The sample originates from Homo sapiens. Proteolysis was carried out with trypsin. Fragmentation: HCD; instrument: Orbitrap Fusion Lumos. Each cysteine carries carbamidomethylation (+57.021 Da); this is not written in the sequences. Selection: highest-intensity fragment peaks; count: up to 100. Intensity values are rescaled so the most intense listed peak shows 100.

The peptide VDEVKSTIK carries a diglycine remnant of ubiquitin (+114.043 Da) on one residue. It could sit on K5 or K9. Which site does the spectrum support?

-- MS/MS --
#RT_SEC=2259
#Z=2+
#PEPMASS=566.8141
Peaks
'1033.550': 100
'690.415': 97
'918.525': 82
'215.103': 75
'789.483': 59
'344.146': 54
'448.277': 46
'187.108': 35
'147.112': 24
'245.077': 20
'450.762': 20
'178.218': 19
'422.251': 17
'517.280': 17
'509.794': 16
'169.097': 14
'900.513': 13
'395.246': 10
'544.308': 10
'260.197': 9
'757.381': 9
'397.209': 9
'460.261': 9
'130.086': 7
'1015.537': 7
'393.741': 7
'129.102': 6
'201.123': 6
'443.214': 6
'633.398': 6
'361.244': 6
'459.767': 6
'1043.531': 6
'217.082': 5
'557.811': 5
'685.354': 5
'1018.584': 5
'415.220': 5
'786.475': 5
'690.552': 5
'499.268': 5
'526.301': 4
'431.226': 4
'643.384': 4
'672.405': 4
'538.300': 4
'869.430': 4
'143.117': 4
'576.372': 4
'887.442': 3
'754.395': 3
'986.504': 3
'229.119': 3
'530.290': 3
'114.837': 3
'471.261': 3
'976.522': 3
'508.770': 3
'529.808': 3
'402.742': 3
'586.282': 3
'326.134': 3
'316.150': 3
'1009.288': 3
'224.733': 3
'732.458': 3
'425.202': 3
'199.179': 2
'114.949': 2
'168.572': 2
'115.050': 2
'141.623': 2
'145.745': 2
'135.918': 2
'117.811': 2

Putting the modification on K5 matches y1 at 147.112, y2 at 260.197 and y4 at 448.277; putting it on K9 does not. Modified at K5: VDEVK[GG]STIK.

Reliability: 99%
Interpreted peaks: [(1033.550, "y8"), (690.415, "y5"), (918.525, "y7"), (215.103, "b2"), (789.483, "y6"), (344.146, "b3"), (448.277, "y4"), (187.108, "a2"), (147.112, "y1"), (245.077, "internal-DE"), (450.762, "y7-H2O++"), (517.280, "y8++"), (900.513, "y7-H2O"), (395.246, "y6++"), (544.308, "internal-K[GG]STI"), (260.197, "y2"), (130.086, "y1-NH3"), (1015.537, "y8-H2O"), (129.102, "y1-H2O"), (201.123, "internal-EV-CO"), (443.214, "b4"), (361.244, "y3"), (459.767, "y7++"), (217.082, "internal-DE-CO"), (557.811, "precursor-H2O++"), (685.354, "b5"), (415.220, "a4"), (431.226, "internal-K[GG]ST"), (672.405, "y5-H2O"), (229.119, "internal-EV"), (530.290, "internal-VK[GG]ST"), (508.770, "y8-NH3++"), (586.282, "internal-DEVK[GG]"), (326.134, "b3-H2O"), (316.150, "a3"), (425.202, "b4-H2O")]